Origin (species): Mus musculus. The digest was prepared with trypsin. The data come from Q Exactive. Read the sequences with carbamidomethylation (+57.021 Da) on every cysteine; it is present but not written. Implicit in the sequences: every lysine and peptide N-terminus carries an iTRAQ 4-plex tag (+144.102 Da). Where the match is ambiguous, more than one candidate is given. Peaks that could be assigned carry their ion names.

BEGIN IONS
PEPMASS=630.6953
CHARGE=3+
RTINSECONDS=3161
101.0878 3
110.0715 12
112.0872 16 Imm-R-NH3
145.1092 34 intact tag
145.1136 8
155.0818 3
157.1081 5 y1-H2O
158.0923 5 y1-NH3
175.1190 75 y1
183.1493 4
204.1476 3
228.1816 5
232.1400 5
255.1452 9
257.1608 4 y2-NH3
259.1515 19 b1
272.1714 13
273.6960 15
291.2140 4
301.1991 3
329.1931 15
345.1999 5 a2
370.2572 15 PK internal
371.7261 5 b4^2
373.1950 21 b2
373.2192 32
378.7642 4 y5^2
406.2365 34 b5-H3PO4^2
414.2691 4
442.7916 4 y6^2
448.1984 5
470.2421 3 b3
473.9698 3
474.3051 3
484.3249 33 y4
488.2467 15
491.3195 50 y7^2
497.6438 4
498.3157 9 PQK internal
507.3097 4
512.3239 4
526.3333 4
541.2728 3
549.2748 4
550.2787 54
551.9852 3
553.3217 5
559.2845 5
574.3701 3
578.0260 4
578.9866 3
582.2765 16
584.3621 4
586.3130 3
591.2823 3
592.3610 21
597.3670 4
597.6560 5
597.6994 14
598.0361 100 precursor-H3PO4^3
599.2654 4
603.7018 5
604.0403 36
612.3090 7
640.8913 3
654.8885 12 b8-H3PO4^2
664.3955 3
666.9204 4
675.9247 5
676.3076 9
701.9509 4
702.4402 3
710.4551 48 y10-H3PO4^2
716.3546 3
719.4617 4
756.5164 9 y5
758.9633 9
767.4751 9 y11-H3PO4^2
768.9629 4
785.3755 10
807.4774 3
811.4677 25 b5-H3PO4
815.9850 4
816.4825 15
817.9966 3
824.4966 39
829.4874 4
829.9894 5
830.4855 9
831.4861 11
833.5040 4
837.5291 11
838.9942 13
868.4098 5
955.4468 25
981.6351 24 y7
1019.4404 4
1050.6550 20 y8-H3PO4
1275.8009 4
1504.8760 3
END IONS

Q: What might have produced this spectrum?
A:
1. NNPKS[+79.9663]PQKPIVR | secure

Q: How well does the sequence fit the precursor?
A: The expected m/z is 630.6944, making the error +1.4 ppm.

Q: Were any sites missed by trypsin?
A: 1: after K4.

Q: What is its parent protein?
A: Serine/threonine-protein kinase B-raf (Braf, P28028), residues 131 to 142.